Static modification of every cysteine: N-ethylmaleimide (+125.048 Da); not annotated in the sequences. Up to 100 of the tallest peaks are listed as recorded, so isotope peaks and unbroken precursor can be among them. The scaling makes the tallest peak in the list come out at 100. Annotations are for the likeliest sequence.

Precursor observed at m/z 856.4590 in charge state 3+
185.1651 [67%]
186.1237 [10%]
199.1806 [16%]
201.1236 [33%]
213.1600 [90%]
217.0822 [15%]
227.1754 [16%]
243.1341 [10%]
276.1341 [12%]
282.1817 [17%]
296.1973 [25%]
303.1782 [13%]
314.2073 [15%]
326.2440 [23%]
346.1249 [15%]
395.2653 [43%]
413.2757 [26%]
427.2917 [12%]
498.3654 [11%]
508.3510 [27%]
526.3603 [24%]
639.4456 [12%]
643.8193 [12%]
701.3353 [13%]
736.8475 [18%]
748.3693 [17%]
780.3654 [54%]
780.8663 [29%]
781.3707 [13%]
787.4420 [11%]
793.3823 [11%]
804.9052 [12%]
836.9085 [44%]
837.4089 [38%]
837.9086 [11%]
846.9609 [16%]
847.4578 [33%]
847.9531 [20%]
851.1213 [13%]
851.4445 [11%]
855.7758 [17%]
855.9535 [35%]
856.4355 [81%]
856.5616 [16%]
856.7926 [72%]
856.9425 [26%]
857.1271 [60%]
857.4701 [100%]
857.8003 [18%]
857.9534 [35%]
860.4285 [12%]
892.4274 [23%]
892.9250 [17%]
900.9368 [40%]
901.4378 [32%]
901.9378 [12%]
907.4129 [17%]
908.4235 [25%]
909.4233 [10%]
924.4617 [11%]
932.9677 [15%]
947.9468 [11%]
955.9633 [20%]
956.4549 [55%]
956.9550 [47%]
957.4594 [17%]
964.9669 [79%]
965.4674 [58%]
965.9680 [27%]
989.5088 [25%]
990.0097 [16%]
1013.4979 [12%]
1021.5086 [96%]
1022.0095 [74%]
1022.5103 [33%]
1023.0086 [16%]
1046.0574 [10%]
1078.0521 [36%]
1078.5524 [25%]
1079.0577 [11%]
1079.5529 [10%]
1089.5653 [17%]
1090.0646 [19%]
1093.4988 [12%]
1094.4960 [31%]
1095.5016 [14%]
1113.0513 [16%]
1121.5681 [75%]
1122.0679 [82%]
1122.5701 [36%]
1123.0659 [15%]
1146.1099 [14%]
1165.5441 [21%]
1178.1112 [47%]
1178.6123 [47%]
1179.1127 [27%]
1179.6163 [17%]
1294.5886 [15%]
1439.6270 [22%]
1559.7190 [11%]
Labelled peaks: y2 = 303.1782; y6 = 787.4420; y10++ = 643.8193; y11++ = 701.3353; y12++ = 736.8475; y13 = 1559.7190; y13++ = 780.3654; y14++ = 836.9085; y15++ = 900.9368; y16++ = 964.9669; y17++ = 1021.5086; y18++ = 1078.0521; y19++ = 1121.5681; y20++ = 1178.1112; b2 = 213.1600; b3 = 326.2440; b4 = 413.2757; b5 = 526.3603; b6 = 639.4456; y13-CH4SO++ = 748.3693; y14-CH4SO++ = 804.9052; y15-NH3++ = 892.4274; y16-CH4SO++ = 932.9677; y16-H2O++ = 955.9633; y16-NH3++ = 956.4549; y17-CH4SO++ = 989.5088; y18-CH4SO++ = 1046.0574; y19-CH4SO++ = 1089.5653; y19-NH3++ = 1113.0513; y20-CH4SO++ = 1146.1099; b4-H2O = 395.2653; b5-H2O = 508.3510; a2 = 185.1651; a5 = 498.3654; internal LL-CO = 199.1806; internal LS = 201.1236; internal LL = 227.1754; internal EL = 243.1341; internal LLS-H2O = 296.1973; internal LLS = 314.2073; internal LLSL = 427.2917; y13++ iso1 = 780.8663; y13++ iso2 = 781.3707; y14++ iso1 = 837.4089; y14++ iso2 = 837.9086; y15-NH3++ iso1 = 892.9250; y15++ iso1 = 901.4378; y15++ iso2 = 901.9378; y16-NH3++ iso1 = 956.9550; y16-NH3++ iso2 = 957.4594; y16++ iso1 = 965.4674; y16++ iso2 = 965.9680; y17-CH4SO++ iso1 = 990.0097; y17++ iso1 = 1022.0095; y17++ iso2 = 1022.5103; y17++ iso3 = 1023.0086; y18++ iso1 = 1078.5524; y18++ iso2 = 1079.0577; y18++ iso3 = 1079.5529; y19-CH4SO++ iso1 = 1090.0646; y19++ iso1 = 1122.0679; y19++ iso2 = 1122.5701; y19++ iso3 = 1123.0659; y20++ iso1 = 1178.6123; y20++ iso2 = 1179.1127; y20++ iso3 = 1179.6163
Leading candidate: VLLSLIQQISADM[Oxidation]TNHNELKQR, 99%
PTMs: oxidation on M13 | Calculated mass: 2566.3537 Da | Mass error: +0.6 ppm | Protein: Enhancer of mRNA-decapping protein 4 homolog (Ge-1, Q9VKK1) | Organism: Drosophila melanogaster | Observed mass: 2566.355 Da | Stretches of unproven order: V1-L2, M13-H16, N17-K20, Q21-R22

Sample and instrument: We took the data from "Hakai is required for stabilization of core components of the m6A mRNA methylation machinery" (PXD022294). Source organism: Drosophila melanogaster. The sample: strain: S2R+; material: cells; genotype: control knockdown (lacZ dsRNA). Enzyme used for proteolysis: trypsin. Acquisition details: instrument Q Exactive Plus, fragmentation HCD.